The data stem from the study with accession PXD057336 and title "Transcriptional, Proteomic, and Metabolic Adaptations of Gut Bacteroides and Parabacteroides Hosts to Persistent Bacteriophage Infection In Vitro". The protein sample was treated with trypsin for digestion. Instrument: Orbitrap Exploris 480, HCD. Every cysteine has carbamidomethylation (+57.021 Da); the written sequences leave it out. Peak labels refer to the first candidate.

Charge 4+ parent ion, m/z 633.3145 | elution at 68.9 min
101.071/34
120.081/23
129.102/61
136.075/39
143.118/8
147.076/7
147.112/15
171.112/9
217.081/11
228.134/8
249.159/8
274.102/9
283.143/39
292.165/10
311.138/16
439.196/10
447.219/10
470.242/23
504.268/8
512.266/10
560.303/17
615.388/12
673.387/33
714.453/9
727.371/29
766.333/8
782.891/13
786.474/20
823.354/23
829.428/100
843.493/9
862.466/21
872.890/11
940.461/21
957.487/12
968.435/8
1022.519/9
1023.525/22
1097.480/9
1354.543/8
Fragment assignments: y1 +K 147.11 | y4 +NAD 447.22 | y5 +I 560.30 | y6 +I 673.39 | y7 +I 786.47 | b2 +YK 292.17 | b13^2 766.33 | b14^2 +N 823.35 | b15^2 +V 872.89 | y1-H2O 129.10 | imm. F 120.08 | imm. Y 136.08
Call: YKPNFTPHVDCGDNVIIINADK
Estimated confidence: highly likely, 90%
Chemical formula: C112H172N30O35S
Matched intensity: 36%
Bonds covered: 8 of 21
Measured neutral mass: 2529.229 Da
Another precursor seems to contribute: FYQPDIDIEK (2+, m/z 634.31): b2 311.14 | b3 439.20 | y4 504.27 | y7 829.43 | y8 957.49